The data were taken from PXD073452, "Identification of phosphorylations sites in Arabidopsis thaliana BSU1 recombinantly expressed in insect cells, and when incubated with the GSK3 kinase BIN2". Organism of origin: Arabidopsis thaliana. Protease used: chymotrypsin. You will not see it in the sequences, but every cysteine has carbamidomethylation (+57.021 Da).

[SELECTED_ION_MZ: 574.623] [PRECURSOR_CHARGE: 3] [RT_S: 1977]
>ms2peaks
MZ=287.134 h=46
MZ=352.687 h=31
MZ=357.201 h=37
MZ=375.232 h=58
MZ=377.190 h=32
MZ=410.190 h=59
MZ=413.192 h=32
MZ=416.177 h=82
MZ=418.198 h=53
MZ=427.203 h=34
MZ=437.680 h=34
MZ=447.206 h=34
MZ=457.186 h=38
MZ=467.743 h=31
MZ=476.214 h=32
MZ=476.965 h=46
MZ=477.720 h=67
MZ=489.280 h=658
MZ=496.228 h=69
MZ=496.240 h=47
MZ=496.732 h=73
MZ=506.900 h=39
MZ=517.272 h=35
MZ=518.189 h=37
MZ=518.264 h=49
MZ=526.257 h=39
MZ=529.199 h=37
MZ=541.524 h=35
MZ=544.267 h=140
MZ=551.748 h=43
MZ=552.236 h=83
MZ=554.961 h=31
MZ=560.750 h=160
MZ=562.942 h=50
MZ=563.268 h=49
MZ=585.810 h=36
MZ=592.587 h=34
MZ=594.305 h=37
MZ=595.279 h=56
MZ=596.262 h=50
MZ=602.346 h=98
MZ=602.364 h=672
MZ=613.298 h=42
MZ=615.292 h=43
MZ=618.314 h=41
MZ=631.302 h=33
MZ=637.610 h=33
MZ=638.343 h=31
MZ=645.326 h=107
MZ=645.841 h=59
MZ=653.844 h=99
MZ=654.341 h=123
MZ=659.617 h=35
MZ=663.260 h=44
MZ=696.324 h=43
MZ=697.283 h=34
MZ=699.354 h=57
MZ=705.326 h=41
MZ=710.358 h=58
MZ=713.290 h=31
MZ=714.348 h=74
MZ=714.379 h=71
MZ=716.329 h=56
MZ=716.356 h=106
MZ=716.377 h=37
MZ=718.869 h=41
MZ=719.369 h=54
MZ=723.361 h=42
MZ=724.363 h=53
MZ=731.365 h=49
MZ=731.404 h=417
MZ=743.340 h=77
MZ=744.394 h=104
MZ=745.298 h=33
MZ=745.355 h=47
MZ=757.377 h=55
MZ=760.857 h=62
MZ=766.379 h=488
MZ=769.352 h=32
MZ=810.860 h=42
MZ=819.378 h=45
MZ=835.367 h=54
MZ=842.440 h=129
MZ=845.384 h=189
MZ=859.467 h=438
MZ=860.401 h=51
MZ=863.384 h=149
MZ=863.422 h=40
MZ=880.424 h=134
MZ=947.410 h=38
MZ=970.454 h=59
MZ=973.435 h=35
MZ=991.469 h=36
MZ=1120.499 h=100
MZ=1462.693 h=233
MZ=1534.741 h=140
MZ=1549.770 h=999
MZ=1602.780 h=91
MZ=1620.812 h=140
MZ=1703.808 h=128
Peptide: TANEKSTMQELNSRL
How sure: confident, 99%
Modifications: none
Calculated mass: 1720.8414 Da
Matched intensity: 62%
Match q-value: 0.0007
Protein: Keratin, type I cytoskeletal 9 (KRT9, P35527)
Location: 150-164
Order taken from the database: T7-M8, S13-L15
Annotated peaks: 375.232 y3, 489.280 y4, 602.364 y5, 731.404 y6, 859.467 y7, 653.844 y11^2+, 1549.770 y13, 1620.812 y14, 287.134 b3, 416.177 b4, 544.267 b5, 631.302 b6, 863.384 b8, 991.469 b9, 496.228 b9^2+, 1120.499 b10, 560.750 b10^2+, 714.379 y6-17, 357.201 y6-18^2+, 842.440 y7-17, 645.326 y11-17^2+, 766.379 y13-18^2+, 1602.780 y14-18, 526.257 b5-18, 613.298 b6-18, 714.348 b7-18, 845.384 b8-18, 973.435 b9-18, 551.748 b10-18^2+, 552.236 b10-17^2+, 496.732 b9^2+ 13C, 654.341 y11^2+ 13C